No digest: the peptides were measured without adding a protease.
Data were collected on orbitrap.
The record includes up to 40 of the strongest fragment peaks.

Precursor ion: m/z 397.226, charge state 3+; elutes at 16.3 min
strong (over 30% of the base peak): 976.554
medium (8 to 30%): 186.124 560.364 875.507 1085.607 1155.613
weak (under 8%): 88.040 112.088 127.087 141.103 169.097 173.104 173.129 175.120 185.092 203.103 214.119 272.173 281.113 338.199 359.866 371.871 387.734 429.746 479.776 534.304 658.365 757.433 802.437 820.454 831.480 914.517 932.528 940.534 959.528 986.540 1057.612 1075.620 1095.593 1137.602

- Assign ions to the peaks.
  [(88.040, "imm(D)"), (112.088, "imm(R-NH3)"), (175.120, "y1"), (185.092, "internal TT-H2O"), (186.124, "a2"), (203.103, "internal TT"), (214.119, "b2"), (272.173, "y4-NH3++"), (338.199, "y5++"), (387.734, "y6++"), (429.746, "y7-NH3++"), (479.776, "y8-H2O++"), (560.364, "y4"), (658.365, "y5-NH3"), (757.433, "y6-NH3"), (875.507, "y7"), (959.528, "y8-NH3"), (976.554, "y8"), (1057.612, "y9-H2O"), (1075.620, "y9")]

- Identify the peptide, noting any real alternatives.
  1) NVTTVDTKRR [99%]

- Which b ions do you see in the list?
  b2.